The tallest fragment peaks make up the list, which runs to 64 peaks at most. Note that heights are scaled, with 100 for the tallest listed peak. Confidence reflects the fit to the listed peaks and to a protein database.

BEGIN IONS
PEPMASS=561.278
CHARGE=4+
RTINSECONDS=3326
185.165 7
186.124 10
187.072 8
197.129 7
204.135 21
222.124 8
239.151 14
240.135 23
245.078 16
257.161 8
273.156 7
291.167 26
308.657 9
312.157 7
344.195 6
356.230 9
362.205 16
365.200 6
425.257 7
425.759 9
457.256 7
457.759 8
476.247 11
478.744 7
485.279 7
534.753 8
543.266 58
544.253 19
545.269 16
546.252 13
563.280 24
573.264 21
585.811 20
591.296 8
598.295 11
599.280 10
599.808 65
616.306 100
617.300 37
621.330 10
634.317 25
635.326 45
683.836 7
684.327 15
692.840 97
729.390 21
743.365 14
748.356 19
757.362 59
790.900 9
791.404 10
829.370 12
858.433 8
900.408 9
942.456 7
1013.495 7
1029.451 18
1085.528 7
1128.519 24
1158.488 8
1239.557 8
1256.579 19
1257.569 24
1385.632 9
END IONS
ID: no reliable match

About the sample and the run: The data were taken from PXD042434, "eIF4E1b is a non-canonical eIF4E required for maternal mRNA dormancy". Sampled organism(s): Danio rerio. Cleaved with trypsin. Ion dissociation was performed by HCD.